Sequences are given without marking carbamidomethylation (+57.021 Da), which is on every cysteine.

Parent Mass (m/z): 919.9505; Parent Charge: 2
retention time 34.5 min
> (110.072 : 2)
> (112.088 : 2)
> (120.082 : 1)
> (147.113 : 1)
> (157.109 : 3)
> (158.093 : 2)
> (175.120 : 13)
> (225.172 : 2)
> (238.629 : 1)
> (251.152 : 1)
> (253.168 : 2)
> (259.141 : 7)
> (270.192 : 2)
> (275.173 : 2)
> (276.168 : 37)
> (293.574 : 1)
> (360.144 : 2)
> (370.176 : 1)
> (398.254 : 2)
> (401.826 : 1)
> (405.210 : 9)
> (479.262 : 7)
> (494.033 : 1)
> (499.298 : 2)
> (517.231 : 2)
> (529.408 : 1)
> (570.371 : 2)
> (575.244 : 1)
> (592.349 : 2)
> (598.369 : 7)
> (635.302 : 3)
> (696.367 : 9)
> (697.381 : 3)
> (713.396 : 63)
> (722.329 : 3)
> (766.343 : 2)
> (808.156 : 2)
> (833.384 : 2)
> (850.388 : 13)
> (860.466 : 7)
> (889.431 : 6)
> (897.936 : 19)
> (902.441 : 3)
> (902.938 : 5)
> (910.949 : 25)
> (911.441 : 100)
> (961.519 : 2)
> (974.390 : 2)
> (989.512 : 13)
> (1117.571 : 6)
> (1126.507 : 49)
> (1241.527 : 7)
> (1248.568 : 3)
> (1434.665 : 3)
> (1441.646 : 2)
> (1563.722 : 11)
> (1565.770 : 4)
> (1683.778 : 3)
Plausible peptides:
* RLQTVDFEQSTEETR: very strong, 99%
Molecular formula: C76H123N23O30 | Share of listed intensity explained: 84% | Bonds covered: 12 of 14 | From protein: Serpin B11 (SERPINB11, Q96P15) | Protein positions: 132-146 | Protein's organism: Homo sapiens | Precursor neutral mass: 1837.886 Da
Peak labels: 911.441 [p-NH3^2] | 713.396 [b6] | 1126.507 [y9] | 276.168 [y2] | 910.949 [p-H2O^2] | 175.120 [y1] | 989.512 [b8] | 850.388 [y7] | 1563.722 [b13] | 696.367 [b6-NH3] | 405.210 [y3] | 860.466 [b7] | 1241.527 [y10] | 598.369 [b5] | 259.141 [y2-NH3] | 1117.571 [b9] | 157.109 [y1-H2O] | 1434.665 [b12] | 722.329 [y6] | 635.302 [y5] | 1441.646 [y12] | 570.371 [a5] | 833.384 [y14-NH3^2] | 499.298 [b4] | 270.192 [b2] | 961.519 [a8] | 517.231 [y4-NH3] | 112.088 [immonium R-NH3] | 360.144 [TEE internal] | 398.254 [b3] | 158.093 [y1-NH3] | 253.168 [b2-NH3] | 120.082 [immonium F]

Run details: The sample analysed here came from Homo sapiens. For these spectra the fragmentation method was HCD.